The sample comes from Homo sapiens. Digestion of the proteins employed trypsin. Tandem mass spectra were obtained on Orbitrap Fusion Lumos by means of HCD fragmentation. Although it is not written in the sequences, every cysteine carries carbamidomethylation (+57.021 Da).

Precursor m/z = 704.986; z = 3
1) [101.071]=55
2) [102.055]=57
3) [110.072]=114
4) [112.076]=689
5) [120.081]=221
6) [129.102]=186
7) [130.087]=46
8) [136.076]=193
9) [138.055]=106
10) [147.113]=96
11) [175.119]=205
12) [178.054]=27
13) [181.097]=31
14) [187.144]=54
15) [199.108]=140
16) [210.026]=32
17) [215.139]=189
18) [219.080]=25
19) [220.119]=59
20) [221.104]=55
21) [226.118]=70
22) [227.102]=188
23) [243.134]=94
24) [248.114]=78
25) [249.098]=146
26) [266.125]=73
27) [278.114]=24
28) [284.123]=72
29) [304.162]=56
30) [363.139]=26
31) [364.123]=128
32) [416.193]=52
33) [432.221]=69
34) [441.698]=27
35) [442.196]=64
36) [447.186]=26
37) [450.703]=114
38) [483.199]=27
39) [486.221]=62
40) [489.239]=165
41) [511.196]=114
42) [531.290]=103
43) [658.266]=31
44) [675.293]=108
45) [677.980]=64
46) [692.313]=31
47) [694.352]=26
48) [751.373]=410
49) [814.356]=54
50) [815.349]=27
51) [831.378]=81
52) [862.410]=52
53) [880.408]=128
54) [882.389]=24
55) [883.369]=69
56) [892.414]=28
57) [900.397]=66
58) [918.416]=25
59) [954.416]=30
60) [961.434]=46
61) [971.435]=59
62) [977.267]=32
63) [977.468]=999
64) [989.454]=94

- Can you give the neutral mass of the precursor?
  Using (m/z − 1.00728) × 3, the mass is 2111.936 Da.

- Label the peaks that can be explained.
  101.071,a1
102.055,Imm-E
110.072,Imm-H
120.081,Imm-F
136.076,Imm-Y
175.119,y1
199.108,internal-PE-CO
219.080,internal-AM(ox)
227.102,internal-PE
248.114,b2-H2O
249.098,b2-NH3
266.125,b2
284.123,internal-PEG
304.162,y2
363.139,b3-H2O
364.123,b3-NH3
416.193,b6(2+)
432.221,y3
447.186,internal-PEGY
450.703,b7-H2O(2+)
486.221,b8-H2O(2+)
489.239,y8(2+)
511.196,b4-NH3
531.290,y4
658.266,b5-NH3
675.293,b5
694.352,y5
751.373,y6
814.356,b6-NH3
831.378,b6
862.410,y7-H2O
900.397,b7-H2O
918.416,b7
971.435,b8-H2O
977.468,y8
989.454,b8

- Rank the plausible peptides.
  QHDFFK(fo)SAM(ox)PEGYVQER
Match confidence: 90%